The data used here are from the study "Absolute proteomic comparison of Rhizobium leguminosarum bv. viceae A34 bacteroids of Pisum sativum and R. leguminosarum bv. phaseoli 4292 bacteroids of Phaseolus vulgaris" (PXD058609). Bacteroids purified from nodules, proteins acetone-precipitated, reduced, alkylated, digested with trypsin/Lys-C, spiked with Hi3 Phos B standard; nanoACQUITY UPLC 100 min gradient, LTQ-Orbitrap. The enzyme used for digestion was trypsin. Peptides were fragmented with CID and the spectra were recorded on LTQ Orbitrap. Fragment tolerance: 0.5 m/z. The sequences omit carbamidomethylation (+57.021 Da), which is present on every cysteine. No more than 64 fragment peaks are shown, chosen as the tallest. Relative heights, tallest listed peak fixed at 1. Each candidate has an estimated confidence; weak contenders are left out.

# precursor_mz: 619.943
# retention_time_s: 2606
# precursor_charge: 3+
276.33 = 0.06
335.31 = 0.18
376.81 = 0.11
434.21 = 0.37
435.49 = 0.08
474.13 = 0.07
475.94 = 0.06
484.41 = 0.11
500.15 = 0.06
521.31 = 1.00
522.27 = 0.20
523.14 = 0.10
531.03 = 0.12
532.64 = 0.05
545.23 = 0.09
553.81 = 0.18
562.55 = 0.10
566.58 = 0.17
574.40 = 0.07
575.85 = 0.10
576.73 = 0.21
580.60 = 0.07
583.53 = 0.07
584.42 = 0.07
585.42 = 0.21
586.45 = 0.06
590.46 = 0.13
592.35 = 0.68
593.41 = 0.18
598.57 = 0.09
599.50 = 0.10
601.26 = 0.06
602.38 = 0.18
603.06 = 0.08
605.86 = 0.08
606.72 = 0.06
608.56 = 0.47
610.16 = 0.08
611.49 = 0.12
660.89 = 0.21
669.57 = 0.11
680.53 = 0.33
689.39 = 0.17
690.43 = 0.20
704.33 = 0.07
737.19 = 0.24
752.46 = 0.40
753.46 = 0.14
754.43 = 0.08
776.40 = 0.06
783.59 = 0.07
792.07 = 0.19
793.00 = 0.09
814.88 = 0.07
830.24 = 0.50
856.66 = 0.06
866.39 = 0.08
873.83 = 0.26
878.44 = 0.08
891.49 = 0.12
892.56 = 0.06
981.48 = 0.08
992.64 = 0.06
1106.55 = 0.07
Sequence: FKGPCVSDTNCASVCR
Est. probability: 99%
Lower-ranked matches: none close
Modified residues: only the fixed ones
Theoretical neutral mass: 1856.7968 Da
Bond coverage: 11 of 15
Species: Phaseolus vulgaris
Observed mass: 1856.807 Da
Order taken from the database: F1-K2, G3-C5, C15-R16
Ions assigned: 276.33 b2+; 335.31 y2+; 376.81 y6++; 434.21 y3+; 484.41 y8++; 521.31 y4+; 522.27 y4+ iso1; 553.81 b10++; 574.40 y5-H2O+; 585.42 y10++; 590.46 b5+; 592.35 y5+; 593.41 y5+ iso1; 669.57 b12++; 689.39 b6+; 752.46 y6+; 753.46 y6+ iso1; 776.40 b7+; 792.07 y14++; 866.39 y7+; 891.49 b8+; 892.56 b8+ iso1; 992.64 b9+; 1106.55 b10+